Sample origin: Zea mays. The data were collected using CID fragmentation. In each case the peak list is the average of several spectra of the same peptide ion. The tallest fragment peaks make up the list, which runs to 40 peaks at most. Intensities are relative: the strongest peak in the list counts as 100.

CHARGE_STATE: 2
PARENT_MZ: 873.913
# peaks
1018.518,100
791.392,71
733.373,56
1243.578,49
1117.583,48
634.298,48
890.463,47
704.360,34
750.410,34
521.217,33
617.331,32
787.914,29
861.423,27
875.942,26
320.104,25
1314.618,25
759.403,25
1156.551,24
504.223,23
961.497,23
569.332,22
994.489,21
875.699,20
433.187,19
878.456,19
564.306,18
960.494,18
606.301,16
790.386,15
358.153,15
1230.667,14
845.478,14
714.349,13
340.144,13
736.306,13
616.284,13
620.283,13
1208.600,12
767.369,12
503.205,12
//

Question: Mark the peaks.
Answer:
564.306: y4
750.410: y6
878.456: y7
1156.551: y9
1243.578: y10
1314.618: y11
714.349: y12 2+
320.104: b3
433.187: b4
504.223: b5
733.373: y6-NH3
861.423: y7-NH3
736.306: b7-H2O

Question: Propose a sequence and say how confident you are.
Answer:
* MGMLASYDQSVELFR (0.99)

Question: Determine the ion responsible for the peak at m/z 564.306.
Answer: At m/z 564.306 the ion is y4, which denotes the last 4 residues (ELFR), charge 1+.

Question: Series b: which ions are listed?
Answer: b3, b4 and b5.